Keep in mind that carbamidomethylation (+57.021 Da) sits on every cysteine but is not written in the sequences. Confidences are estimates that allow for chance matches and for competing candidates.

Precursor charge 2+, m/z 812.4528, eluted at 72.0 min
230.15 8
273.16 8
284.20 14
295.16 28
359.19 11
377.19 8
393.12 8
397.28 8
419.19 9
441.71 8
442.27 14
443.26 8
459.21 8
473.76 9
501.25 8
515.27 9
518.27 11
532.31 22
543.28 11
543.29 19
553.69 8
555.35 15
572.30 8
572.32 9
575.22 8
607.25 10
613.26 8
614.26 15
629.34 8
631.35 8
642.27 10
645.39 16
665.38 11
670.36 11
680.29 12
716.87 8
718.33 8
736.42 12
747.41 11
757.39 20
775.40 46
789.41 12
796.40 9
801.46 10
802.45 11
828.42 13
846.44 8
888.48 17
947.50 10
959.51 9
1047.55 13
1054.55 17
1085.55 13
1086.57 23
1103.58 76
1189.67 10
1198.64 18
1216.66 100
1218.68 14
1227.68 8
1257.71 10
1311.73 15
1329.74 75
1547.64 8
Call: TGVTGPYVLGTGLILY
How sure: probable
Mods: none; Molecular formula: C77H122N16O22; Calculated mass: 1622.8920 Da; Precursor error: -0.6 ppm; Bonds covered: 6 of 15; Protein match: ATP synthase peripheral stalk subunit b, mitochondrial (ATP5PB, P24539); Protein positions: 71-86; Observed mass: 1622.891 Da; Peptide ends: one end was not made by the enzyme; Order not fixed by the main ion series: T1-T4, G5-V8, G10-G12, L15-Y16
Identified fragments: {"230.15": "a3", "284.20": "int(GLI)", "295.16": "y2", "359.19": "b4", "419.19": "int(TGPY)", "631.35": "int(PYVLGT)", "736.42": "y7", "747.41": "a8", "757.39": "b8-18", "775.40": "b8", "888.48": "b9", "1085.55": "b12-18", "1103.58": "b12", "1198.64": "b13-18", "1216.66": "b13", "1311.73": "b14-18", "1329.74": "b14"}

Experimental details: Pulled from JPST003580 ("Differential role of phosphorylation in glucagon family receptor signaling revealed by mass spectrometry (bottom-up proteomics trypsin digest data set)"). The analysed material came from Homo sapiens. The sample: strain: FreeStyle 293-F; material: cells; treatment: vehicle (DMSO); time: 10 min. Digestion enzyme: trypsin.